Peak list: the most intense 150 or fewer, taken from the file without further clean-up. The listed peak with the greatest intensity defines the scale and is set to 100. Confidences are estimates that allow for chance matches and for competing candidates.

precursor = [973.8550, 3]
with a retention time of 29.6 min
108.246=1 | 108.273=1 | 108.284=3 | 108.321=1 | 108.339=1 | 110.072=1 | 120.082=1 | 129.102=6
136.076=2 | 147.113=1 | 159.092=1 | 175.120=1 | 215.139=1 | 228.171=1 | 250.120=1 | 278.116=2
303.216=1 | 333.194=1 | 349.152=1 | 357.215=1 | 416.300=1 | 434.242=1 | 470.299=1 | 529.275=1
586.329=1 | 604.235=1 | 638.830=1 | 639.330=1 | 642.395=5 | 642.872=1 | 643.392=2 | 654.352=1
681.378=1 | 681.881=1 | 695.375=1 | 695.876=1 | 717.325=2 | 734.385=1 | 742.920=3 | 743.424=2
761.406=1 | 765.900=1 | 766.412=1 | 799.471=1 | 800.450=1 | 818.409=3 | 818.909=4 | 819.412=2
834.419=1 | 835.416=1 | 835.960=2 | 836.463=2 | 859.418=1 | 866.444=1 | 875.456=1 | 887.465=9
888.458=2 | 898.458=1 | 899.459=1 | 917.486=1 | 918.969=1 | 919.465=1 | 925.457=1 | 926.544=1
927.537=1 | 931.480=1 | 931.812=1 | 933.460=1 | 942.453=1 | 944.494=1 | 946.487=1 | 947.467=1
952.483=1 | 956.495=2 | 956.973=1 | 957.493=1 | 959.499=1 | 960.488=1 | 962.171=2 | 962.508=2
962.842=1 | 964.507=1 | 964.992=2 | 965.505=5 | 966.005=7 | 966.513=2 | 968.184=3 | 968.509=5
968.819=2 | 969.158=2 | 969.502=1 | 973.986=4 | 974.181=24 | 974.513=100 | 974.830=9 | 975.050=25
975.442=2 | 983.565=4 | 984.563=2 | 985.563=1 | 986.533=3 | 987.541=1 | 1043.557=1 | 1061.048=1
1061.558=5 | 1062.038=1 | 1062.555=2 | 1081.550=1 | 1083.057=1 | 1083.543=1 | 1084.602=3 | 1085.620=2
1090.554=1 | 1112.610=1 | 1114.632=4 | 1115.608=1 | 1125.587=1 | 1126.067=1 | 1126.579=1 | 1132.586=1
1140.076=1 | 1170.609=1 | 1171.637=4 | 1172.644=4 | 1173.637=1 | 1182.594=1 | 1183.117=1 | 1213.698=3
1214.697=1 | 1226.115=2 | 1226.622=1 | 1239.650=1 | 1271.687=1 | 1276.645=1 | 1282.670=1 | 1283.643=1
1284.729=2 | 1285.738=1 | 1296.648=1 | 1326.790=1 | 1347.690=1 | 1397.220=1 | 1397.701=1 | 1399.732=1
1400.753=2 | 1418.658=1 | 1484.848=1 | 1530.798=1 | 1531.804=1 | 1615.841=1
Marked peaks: y1 = 147.113; y2 = 303.216; y3 = 416.300; y5 = 642.395; y8 = 926.544; y9 = 983.565; y11 = 1171.637; y11++ = 586.329; y12 = 1284.729; y12++ = 642.872; y14 = 1530.798; y14++ = 765.900; y20++ = 1061.048; b2 = 228.171; b3 = 357.215; b4 = 470.299; b7 = 799.471; b12 = 1276.645; b12++ = 638.830; b13++ = 695.375; b15++ = 818.409; y1-H2O = 129.102; b6-NH3 = 654.352; b16-NH3++ = 866.444; precursor-NH3+++ = 968.184; imm Y = 136.076; b12++ M+1 = 639.330; b13++ M+1 = 695.876; b15++ M+1 = 818.909; b15++ M+2 = 819.412; y9 M+1 = 984.563; y9 M+2 = 985.563; y11 M+1 = 1172.644; y11 M+2 = 1173.637; y12 M+1 = 1285.738; y14 M+1 = 1531.804
Shortlist: {"KVEISNKYGADAIMDLSTGGNLPEIRK": "99%"}
Calculated monoisotopic mass: 2918.5172 Da
Precursor mass error: +8.9 ppm
Matched intensity: 17%
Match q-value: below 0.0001
Protein's organism: Methanococcus maripaludis
Observed mass: 2918.543 Da
Stretches of unproven order: K1-V2, S5-K7, Y8-A12, M14-D15, S17-T18, G20-L22, P23-E24

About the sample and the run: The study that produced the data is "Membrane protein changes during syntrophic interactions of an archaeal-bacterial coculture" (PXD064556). Organisms in this study: Nitratidesulfovibrio vulgaris str. Hildenborough and Methanococcus maripaludis S2. Sample conditions: treatment: monoculture; material: whole cells; medium: CCMA medium, anaerobic, 37 °C; time: stationary phase. The digesting enzyme was trypsin. Instrument = Orbitrap Exploris 480; fragmentation = HCD.